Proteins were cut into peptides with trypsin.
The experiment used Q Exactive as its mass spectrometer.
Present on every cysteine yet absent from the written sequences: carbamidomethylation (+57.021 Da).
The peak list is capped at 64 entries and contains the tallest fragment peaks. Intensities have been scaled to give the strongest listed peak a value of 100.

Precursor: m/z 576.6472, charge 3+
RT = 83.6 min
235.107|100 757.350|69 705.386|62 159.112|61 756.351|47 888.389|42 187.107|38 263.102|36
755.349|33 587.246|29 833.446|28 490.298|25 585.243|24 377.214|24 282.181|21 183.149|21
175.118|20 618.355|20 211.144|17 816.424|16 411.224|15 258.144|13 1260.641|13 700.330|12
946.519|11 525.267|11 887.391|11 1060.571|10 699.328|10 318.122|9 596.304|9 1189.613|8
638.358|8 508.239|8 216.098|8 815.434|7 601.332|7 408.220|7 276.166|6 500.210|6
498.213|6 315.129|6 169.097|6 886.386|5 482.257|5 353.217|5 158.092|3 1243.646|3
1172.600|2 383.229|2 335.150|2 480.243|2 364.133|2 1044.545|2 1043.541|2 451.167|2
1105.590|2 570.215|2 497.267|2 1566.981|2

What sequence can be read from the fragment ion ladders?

The uncharged mass of the precursor at m/z 576.6472 (3+) is 1726.920 Da.

The y-ion series, read from the C-terminus, with a start of 19.018 (water plus a proton):
y1 175.118: +156.100 = R
y2 276.166: +101.048 = T
y3 377.214: +101.048 = T
y4 490.298: +113.084 = L/I
y5 618.355: +128.057 = Q
y6 705.386: +87.031 = S
y7 833.446: +128.060 = Q
y9 1060.571: +227.125 = a gap (could be A + R, or L/I + N, or Q + V, in either order)
y10 1189.613: +129.042 = E
y11 1260.641: +71.028 = A
Last y -> MH+ (whole peptide): 467.29 = a gap, not read here

b series, N-terminal residue first, counted from a proton (1.007):
b2 187.107: +186.100 = a gap (could be S + V, in either order)
b3 258.144: +71.037 = A

b 258.144 plus y 1260.641 differs from the neutral mass plus two protons by 210.15 = a gap (could be L/I + P, in either order)

Result: [186.100]A[210.15]AE[227.125]QSQLTTR, incomplete where a mass is shown. L stands for leucine or isoleucine, which have the same mass.

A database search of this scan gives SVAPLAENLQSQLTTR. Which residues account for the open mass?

186.100 Da is SV, whose residues add up to 186.100.
210.15 Da is PL, whose residues add up to 210.137.
227.125 Da is NL, whose residues add up to 227.127.
Calculated mass 1726.921 Da; observed 1726.920 Da.

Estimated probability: 0.99
Assignments: y1+ (175.118), y2+ (276.166), y3+ (377.214), y4+ (490.298), y5+ (618.355), y6+ (705.386), y7+ (833.446), y9+ (1060.571), y10+ (1189.613), y11+ (1260.641), b2+ (187.107), b3+ (258.144), y1-NH3+ (158.092), y5-NH3+ (601.332), y7-H2O+ (815.434), y7-NH3+ (816.424), y7-H2O++ (408.220), y9-NH3+ (1043.541), b2-H2O+ (169.097), a2+ (159.112), internal-APL (282.181), internal-AEN (315.129), internal-APLA (353.217), internal-PLAE (411.224), internal-PLAEN (525.267), y9-NH3+ iso1 (1044.545)